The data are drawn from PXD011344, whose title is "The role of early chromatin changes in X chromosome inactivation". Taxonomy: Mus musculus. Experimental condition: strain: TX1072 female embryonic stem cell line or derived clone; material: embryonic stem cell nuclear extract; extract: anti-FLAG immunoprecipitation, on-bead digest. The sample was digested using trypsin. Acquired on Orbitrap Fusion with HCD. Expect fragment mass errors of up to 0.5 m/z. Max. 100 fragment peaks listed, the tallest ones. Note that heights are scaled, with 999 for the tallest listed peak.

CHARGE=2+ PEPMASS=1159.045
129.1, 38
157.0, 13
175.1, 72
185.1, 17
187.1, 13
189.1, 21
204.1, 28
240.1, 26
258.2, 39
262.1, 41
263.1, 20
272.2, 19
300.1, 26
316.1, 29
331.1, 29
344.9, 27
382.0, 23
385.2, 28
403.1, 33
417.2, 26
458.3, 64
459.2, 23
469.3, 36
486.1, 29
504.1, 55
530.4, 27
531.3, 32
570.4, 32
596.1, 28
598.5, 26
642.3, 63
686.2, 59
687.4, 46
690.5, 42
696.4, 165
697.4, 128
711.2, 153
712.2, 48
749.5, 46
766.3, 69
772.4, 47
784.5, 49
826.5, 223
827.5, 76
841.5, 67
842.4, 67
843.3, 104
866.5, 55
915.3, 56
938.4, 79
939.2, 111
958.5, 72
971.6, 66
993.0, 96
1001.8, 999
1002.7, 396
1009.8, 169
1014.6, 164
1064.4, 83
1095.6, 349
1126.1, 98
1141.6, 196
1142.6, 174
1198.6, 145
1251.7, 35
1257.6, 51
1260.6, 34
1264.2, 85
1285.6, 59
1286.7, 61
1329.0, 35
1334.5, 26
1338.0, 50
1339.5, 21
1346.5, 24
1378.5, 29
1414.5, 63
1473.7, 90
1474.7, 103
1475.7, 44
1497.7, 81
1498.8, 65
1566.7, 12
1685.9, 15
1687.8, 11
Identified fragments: 175.1 (y1), 189.1 (b2), 262.1 (y2), 417.2 (b4), 458.3 (y4), 459.2 (y4 iso1), 486.1 (b5-18), 642.3 (y6), 749.5 (y15^2), 826.5 (y8), 827.5 (y8 iso1), 843.3 (y17^2), 1014.6 (y10), 1198.6 (y12), 1286.7 (b13-17), 1473.7 (b15-18), 1474.7 (b15-17), 1475.7 (b15-17 iso1), 1497.7 (y15), 1498.8 (y15 iso1), 1566.7 (y16-18)
Peptide: TSLDSQTSPDSPSSTPSPSPVSR
Probability: 0.99
Alternatives: -
Explained intensity: 23%; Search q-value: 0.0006; Protein match: Rho guanine nucleotide exchange factor 15 (Arhgef15, Q5FWH6); Residues: 83-105; Taxon: Mus musculus; Precursor neutral mass: 2316.075 Da